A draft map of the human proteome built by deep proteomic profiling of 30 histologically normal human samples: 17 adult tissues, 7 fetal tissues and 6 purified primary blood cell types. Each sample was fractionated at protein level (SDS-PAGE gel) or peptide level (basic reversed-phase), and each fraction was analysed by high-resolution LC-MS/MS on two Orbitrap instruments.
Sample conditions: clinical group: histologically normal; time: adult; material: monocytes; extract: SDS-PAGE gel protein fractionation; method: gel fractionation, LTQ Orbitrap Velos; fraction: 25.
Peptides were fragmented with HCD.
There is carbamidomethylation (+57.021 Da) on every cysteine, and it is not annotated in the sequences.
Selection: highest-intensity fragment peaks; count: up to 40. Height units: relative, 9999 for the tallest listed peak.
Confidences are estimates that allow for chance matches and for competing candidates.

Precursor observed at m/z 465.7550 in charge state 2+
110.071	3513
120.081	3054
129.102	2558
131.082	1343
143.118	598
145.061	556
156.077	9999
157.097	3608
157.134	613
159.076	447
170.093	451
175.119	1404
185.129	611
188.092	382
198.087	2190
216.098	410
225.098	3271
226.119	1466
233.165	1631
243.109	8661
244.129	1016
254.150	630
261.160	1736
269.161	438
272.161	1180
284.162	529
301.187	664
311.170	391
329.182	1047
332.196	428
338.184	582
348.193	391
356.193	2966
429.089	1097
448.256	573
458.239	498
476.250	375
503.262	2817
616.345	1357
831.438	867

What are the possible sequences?
1) VGSALFLSH (0.99)

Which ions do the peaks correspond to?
{"y1": 156.08, "y2": 243.11, "y3": 356.19, "y4": 503.26, "y5": 616.35, "y8": 831.44, "b2": 157.10, "b3": 244.13, "y2-H2O": 225.10, "y3-H2O": 338.18, "b3-H2O": 226.12, "a2": 129.10, "int SA-CO": 131.08, "int GS": 145.06, "int AL-CO": 157.13, "int SA": 159.08, "int AL": 185.13, "int GSA-H2O": 198.09, "int GSA": 216.10, "int LF-CO": 233.17, "int SAL-H2O": 254.15, "int LF": 261.16, "int SAL": 272.16, "int GSAL": 329.18, "int ALF": 332.20, "int FLS": 348.19, "Imm-H": 110.07, "Imm-F": 120.08}

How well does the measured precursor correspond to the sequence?
Computed m/z 465.7558, giving -1.7 ppm error.